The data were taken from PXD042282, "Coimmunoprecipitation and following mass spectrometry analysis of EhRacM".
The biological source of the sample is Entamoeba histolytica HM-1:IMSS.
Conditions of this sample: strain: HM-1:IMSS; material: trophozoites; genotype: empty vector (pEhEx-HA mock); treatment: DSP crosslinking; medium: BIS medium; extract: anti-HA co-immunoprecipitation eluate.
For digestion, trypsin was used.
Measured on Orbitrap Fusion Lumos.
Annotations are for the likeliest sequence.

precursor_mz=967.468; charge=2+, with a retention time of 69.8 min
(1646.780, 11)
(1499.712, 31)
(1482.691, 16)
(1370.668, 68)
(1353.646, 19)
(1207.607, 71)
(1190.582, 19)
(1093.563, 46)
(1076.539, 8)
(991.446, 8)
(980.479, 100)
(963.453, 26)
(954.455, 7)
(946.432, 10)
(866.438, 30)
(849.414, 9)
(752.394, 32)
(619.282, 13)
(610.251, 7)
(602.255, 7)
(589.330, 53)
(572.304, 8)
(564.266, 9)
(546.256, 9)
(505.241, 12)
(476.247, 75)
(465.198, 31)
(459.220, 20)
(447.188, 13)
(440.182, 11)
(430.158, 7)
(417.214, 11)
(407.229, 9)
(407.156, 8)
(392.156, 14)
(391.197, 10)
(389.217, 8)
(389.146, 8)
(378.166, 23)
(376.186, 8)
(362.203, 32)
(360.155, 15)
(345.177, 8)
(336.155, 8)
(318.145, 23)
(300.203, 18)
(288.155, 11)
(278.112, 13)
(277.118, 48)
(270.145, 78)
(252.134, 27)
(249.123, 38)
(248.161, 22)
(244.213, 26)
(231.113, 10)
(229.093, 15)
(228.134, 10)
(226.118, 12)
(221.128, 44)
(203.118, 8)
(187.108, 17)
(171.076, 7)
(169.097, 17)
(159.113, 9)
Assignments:
248.16 y(2)
362.20 y(3)
476.25 y(4)
589.33 y(5)
752.39 y(6)
866.44 y(7)
980.48 y(8)
1093.56 y(9)
1207.61 y(10)
1370.67 y(11)
1499.71 y(12)
1646.78 y(13)
187.11 b(2)
288.16 b(3)
564.27 b(5)
954.46 b(8)
345.18 y(3)-NH3
459.22 y(4)-NH3
572.30 y(5)-NH3
849.41 y(7)-NH3
963.45 y(8)-NH3
1076.54 y(9)-NH3
1190.58 y(10)-NH3
1353.65 y(11)-NH3
1482.69 y(12)-NH3
169.10 b(2)-H2O
270.15 b(3)-H2O
417.21 b(4)-H2O
546.26 b(5)-H2O
159.11 a(2)
221.13 internal TF-CO
228.13 internal NI
229.09 internal NN
231.11 internal TF-H2O
249.12 internal TF
277.12 internal FE
278.11 internal YN
318.15 internal STF-H2O
336.16 internal STF
360.16 internal TFE-H2O
378.17 internal TFE
389.15 internal EYN-H2O
391.20 internal YNI
392.16 internal NNY
407.16 internal EYN
440.18 internal FEY
465.20 internal STFE
505.24 internal YNIN
Match: VSTFEYNINNYLNNTK
How sure: very strong, 99%
Could also be: n/a
Modifications: none
Chemical formula: C86H128N22O29
Intensity explained: 86%
Bond coverage: 13 of 15
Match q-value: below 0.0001
Protein match: UDP-glucose:glycoprotein glucosyltransferase, putative (EHI_015280, C4M0W6)
Location: 484-499
Species: Entamoeba histolytica
Precursor neutral mass: 1932.921 Da
Order not fixed by the main ion series: V1-S2, T15-K16